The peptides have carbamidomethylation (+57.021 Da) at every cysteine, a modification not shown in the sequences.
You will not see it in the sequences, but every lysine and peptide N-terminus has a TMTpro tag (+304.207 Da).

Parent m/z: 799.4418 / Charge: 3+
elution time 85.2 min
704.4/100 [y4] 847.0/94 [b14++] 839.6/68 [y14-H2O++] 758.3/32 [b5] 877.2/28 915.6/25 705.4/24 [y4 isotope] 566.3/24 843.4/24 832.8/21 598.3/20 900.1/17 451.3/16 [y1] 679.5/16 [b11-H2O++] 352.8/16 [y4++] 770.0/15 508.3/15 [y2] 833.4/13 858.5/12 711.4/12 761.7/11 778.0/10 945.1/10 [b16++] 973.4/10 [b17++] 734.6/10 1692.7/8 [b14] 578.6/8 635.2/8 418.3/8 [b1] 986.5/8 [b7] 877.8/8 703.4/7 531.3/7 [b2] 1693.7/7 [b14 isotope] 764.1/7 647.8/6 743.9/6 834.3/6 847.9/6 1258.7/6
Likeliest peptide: ILGLGDLGCN[Deamidated]GM[Oxidation]GIPVGK
Chance of being right: 0.80
Alternatives: n/a

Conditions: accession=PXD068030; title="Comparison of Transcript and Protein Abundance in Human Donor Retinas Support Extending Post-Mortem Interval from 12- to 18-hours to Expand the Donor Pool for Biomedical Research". The sample originates from Homo sapiens. Conditions of this sample: material: retina (macular punch inferior to fovea); mixed in multiplex: post-mortem interval 12 h and 18 h, 7 donors; fraction: high pH fraction 31% acetonitrile. The protein sample was treated with trypsin for digestion. Fragmentation was carried out by CID, with Orbitrap Eclipse as the instrument. Expect fragment mass errors of up to 0.5 m/z.